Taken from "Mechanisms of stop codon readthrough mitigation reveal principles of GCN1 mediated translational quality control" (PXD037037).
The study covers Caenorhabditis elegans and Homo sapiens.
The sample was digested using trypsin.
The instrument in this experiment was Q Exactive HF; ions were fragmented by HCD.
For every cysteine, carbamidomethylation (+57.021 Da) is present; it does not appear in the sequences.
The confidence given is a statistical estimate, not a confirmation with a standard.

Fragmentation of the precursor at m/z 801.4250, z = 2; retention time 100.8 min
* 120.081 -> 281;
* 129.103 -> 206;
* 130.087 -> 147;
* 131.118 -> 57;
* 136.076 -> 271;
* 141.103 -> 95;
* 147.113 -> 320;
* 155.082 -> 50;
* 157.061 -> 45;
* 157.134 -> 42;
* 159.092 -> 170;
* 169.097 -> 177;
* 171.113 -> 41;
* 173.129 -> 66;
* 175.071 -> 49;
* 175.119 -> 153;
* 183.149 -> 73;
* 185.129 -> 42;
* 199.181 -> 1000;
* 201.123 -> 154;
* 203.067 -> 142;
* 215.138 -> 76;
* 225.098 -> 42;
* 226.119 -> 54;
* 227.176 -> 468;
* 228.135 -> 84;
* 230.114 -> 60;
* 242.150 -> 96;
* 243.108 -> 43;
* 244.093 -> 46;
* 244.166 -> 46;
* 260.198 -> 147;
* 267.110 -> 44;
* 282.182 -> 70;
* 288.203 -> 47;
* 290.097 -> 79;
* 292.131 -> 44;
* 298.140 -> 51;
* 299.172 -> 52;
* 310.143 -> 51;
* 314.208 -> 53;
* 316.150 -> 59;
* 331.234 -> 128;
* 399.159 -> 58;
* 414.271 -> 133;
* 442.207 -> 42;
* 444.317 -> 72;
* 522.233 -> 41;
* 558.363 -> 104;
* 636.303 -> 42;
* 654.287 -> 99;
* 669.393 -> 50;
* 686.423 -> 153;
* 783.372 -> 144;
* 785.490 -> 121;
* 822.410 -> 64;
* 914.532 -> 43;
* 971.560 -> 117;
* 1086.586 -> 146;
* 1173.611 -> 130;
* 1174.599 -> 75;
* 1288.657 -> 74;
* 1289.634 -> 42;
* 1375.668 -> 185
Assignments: 199.181: a2; 227.176: b2; 147.113: y1; 129.103: y1-H2O; 1375.668: y13; 201.123: int LS; 686.423: y6; 260.198: y2; 130.087: y1-NH3; 1086.586: y10; 203.067: int SD; 1173.611: y11; 331.234: y3; 785.490: y7; 971.560: y9; 558.363: y5; 228.135: int VQ; 290.097: int SDS; 444.317: y4; 173.129: int LS-CO; 316.150: int LSD; 314.208: b3; 299.172: int NLA; 298.140: int LSD-H2O; 669.393: y6-NH3; 175.071: int SD-CO; 914.532: y8; 243.108: int QN; 157.134: int LA-CO; 636.303: y12-NH3^2; 185.129: int LA
Proposed sequence: LLSDSN(+0.98)GEVQNLAIK, 0.99
Elemental formula: C68H116N18O26; Explained intensity: 61%; Cleavages seen: 13 of 14; Observed mass: 1600.835 Da; Residues whose order the peaks leave open: none